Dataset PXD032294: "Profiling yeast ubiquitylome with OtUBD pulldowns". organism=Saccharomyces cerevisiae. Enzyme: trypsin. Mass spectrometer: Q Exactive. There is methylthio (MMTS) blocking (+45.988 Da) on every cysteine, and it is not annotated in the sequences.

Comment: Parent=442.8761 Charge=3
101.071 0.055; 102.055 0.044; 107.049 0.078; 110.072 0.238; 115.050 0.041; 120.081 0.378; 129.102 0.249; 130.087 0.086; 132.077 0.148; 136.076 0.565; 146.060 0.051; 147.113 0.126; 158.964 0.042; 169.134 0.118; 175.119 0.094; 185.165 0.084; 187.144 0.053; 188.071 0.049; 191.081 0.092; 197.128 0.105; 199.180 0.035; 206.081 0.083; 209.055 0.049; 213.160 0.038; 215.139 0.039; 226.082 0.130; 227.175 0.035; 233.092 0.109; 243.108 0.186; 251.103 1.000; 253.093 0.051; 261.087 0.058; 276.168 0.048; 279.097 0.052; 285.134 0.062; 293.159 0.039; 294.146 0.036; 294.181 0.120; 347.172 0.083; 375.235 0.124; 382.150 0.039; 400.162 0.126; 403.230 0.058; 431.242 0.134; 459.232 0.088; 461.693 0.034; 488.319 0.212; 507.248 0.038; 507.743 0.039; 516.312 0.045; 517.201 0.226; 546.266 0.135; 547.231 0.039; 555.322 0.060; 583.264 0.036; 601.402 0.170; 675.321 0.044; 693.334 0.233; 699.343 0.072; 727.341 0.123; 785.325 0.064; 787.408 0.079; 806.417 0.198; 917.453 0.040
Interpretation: DYNQLFDHFK (very high, 99%)
PTMs: none; Elemental formula: C62H83N15O18; Calculated mass: 1325.6041 Da; Precursor error: +1.8 ppm; From protein: E3 ubiquitin-protein ligase HEL2 (HEL2, Q05580); Residues the ladder does not order: D1-Y2, N3-Q4
Fragment matches: 101.071: imm Q, 110.072: imm H, 120.081: imm F, 129.102: y1-H2O, 130.087: y1-NH3, 136.076: imm Y, 147.113: y1, 243.108: int NQ, 251.103: a2, 253.093: int DH, 261.087: b2-H2O, 276.168: y2-H2O, 279.097: b2, 285.134: int HF, 294.181: y2, 347.172: y5^2, 400.162: int FDH, 431.242: y3, 459.232: y7-NH3^2, 546.266: y4, 547.231: int FDHF, 675.321: y5-H2O, 693.334: y5, 806.417: y6, 917.453: y7-NH3